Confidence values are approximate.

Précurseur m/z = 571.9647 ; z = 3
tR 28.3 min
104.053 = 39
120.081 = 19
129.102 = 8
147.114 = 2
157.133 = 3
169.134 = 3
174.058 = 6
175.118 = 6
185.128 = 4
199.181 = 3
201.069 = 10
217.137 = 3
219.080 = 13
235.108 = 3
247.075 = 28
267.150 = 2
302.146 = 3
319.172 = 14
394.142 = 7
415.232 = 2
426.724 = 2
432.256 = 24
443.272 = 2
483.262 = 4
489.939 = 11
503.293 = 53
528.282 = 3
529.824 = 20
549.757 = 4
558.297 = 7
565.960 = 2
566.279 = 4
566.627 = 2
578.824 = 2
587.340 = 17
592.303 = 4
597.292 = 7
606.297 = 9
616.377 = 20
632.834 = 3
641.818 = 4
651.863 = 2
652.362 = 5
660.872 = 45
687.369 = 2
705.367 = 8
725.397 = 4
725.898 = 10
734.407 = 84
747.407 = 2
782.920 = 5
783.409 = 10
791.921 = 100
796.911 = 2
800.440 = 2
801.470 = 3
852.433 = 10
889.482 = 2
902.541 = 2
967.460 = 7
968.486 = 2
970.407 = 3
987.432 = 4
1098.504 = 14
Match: MDFFDRTGKIAIGSR - near certain
Calculated mass: 1712.8668 Da; Explained intensity: 85%; Source protein: Transcriptional regulator, MarR family with acetyltransferase activity (Amuc_0834, B2UQD2); Protein's organism: Akkermansia muciniphila; Measured neutral mass: 1712.872 Da
Fragment matches:
- 104.053: imm M
- 120.081: imm F
- 157.133: IA-CO internal
- 175.118: y1
- 185.128: IA internal
- 219.080: a2
- 247.075: b2
- 302.146: y3-NH3
- 319.172: y3
- 394.142: b3
- 415.232: y4-NH3
- 432.256: y4
- 443.272: RTGK internal
- 489.939: y13+++
- 503.293: y5
- 528.282: y14+++
- 529.824: y10++
- 549.757: b9++
- 565.960: parent-H2O+++
- 578.824: y11-NH3++
- 587.340: y11++
- 597.292: b10-H2O++
- 606.297: b10++
- 616.377: y6
- 641.818: b11++
- 651.863: y12-H2O++
- 652.362: y12-NH3++
- 660.872: y12++
- 725.397: y13-H2O++
- 725.898: y13-NH3++
- 734.407: y13++
- 782.920: y14-H2O++
- 783.409: y14-NH3++
- 791.921: y14++
- 902.541: y9
- 970.407: b8
- 1098.504: b9

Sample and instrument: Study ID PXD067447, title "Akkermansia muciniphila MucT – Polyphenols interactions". The analysed material came from Akkermansia muciniphila ATCC BAA-835. Sample details: strain: MucT (ATCC BAA-835); material: cells; medium: basal medium; treatment: vehicle control; time: 12 h. Proteins were proteolysed with trypsin. The peptide ions were fragmented by HCD; the mass spectrometer was Orbitrap Exploris 480.